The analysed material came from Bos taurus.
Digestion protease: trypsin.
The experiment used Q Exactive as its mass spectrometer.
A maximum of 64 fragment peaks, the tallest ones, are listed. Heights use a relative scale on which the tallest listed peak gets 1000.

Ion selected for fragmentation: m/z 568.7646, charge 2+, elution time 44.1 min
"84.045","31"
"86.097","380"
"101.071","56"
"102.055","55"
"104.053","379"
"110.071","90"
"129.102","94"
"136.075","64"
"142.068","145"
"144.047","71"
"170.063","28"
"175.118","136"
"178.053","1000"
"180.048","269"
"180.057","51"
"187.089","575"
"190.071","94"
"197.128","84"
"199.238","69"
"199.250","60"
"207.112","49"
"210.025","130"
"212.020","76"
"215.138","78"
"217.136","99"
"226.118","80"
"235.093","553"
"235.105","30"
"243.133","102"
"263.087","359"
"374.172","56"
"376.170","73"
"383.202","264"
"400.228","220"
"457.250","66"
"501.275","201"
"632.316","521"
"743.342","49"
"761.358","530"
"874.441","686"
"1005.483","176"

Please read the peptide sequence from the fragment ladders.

The precursor m/z of 568.7646 at charge 2+ translates to a neutral mass of 1135.515 Da.

The y series is read from the C-terminus and starts from water plus a proton (19.018):
y1 175.118: +156.100 = R
y3 400.228: +225.110 = a gap (could be P + Q, in either order)
y4 501.275: +101.047 = T
y5 632.316: +131.041 = M
y6 761.358: +129.042 = E
y7 874.441: +113.083 = L/I
y8 1005.483: +131.042 = M
Gap between the last y ion and the whole peptide (MH+): 131.04 = M

b series, read from the N-terminus, starting from a proton (1.007):
b2 263.087: +262.080 = a gap (could be D + F, or D + M(+15.99), or M + M, in either order)
b3 376.170: +113.083 = L/I

Combined: MMLEMT<gap 225.110>R. These steps give only the mass of each gap. L is written for L/I.

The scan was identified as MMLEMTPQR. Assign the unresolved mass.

225.110 Da is PQ, whose residues add up to 225.111.
Total: 1135.519 Da calculated, 1135.515 Da from the precursor.

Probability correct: 0.99
Interpreted peaks: 175.118 y1; 400.228 y3; 501.275 y4; 632.316 y5; 761.358 y6; 874.441 y7; 1005.483 y8; 263.087 b2; 376.170 b3; 383.202 y3-NH3; 743.342 y6-H2O; 235.093 a2; 215.138 int. LE-CO; 226.118 int. PQ; 243.133 int. LE; 374.172 int. MLE; 84.045 imm E-H2O; 86.097 imm L/I; 101.071 imm Q; 102.055 imm E; 104.053 imm M